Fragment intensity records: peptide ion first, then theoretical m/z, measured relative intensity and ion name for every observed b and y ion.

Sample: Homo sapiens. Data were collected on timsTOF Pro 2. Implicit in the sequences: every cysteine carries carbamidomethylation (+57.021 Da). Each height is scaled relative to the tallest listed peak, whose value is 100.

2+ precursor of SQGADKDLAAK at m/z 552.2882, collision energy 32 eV
273.119	65	b3+
289.187	22	y3+
402.271	89	y4+
459.183	80	b5+
517.298	67	y5+
587.278	25	b6+
645.393	22	y6+
760.420	24	y7+
815.389	31	b8+
888.479	100	y9+

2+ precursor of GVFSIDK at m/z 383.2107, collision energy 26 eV
262.140	80	y2+
375.224	100	y3+
391.198	41	b4+
504.282	19	b5+
619.309	39	b6+

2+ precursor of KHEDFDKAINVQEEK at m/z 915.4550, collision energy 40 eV
395.204	42	b3+
405.198	79	y3+
510.231	100	b4+
533.257	31	y4+
632.325	42	y5+
657.299	96	b5+
746.368	33	y6+
772.326	73	b6+
859.452	15	y7+
900.421	19	b7+
930.489	60	y8+
1058.584	34	y9+
1084.542	36	b9+
1173.611	15	y10+
1554.755	16	b13+
1564.749	16	y13+

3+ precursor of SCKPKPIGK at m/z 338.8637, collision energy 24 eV
204.134	100	y2+
317.218	50	y3+
320.213	92	y6++
414.271	92	y4+
601.313	42	b5+

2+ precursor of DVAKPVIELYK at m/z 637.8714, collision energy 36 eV
286.140	61	b3+
423.260	70	y3+
552.303	41	y4+
665.387	100	y5+
852.483	18	b8+
861.508	73	y7+
989.603	20	y8+
1060.640	18	y9+

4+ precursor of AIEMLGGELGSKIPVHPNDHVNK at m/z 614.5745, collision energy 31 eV
314.171	100	b3+
497.283	71	y4+
530.270	40	y9++
615.317	71	b6+
699.386	84	y12++
726.353	44	y6+
801.381	87	b8+
823.406	68	y7+
949.498	23	y18++
1156.586	85	y10+
1269.670	19	y11+

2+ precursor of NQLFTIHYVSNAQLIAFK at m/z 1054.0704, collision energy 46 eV
294.181	100	y2+
365.218	64	y3+
478.302	42	y4+
503.261	28	b4+
604.309	65	b5+
991.557	29	y9+
1017.515	12	b8+
1116.584	73	b9+
1253.689	35	y11+
1390.748	15	y12+

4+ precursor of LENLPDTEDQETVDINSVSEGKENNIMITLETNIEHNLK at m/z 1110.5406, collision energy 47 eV
243.134	38	b2+
357.177	88	b3+
434.238	95	y7++
470.261	77	b4+
640.341	59	y5+
656.349	34	y11++
682.341	48	b6+
783.388	42	b7+
912.431	15	b8+
968.516	33	y8+
1097.559	42	y9+
1106.076	100	y19++
1170.597	41	y20++
1210.643	47	y10+
1214.113	29	y21++
1263.647	88	y22++
1311.690	33	y11+
1329.107	15	b24++
1386.128	62	b25++
1420.727	18	y25++
1424.774	75	y12+
1478.240	16	y26++
1555.815	55	y13+
1599.702	60	b14+

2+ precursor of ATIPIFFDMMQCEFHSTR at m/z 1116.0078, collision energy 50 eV
286.176	24	b3+
363.199	29	y3+
383.229	22	b4+
496.313	20	b5+
500.258	43	y4+
647.326	100	y5+
776.369	20	y6+
936.399	53	y7+
1064.458	20	y8+
1195.498	53	y9+
1326.539	27	y10+
1441.566	47	y11+

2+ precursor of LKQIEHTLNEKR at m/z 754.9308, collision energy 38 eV
242.186	100	b2+
303.214	43	y2+
370.245	62	b3+
483.329	10	b4+
546.299	44	y4+
612.372	40	b5+
659.383	78	y5+
749.430	54	b6+
760.431	39	y6+
897.490	32	y7+
1026.533	83	y8+
1139.617	26	y9+
1267.675	52	y10+

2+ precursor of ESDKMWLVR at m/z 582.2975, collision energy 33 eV
274.187	22	y2+
387.271	40	y3+
460.204	26	b4+
573.351	64	y4+
591.244	21	b5+
704.391	81	y5+
832.486	63	y6+
890.408	100	b7+
947.513	38	y7+
1034.545	20	y8+

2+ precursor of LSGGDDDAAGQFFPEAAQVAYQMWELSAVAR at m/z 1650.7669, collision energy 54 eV
503.294	100	y5+
616.378	19	y6+
660.247	54	b7+
745.420	56	y7+
1062.540	58	y9+
1134.470	21	b12+
1281.538	48	b13+
1424.699	21	y12+
1649.708	19	b17+
1651.826	71	y14+

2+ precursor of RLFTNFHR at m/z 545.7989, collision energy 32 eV
270.192	14	b2+
459.246	52	y3+
518.309	15	b4+
573.289	44	y4+
632.352	15	b5+
674.337	30	y5+
779.420	14	b6+
821.405	100	y6+
934.489	48	y7+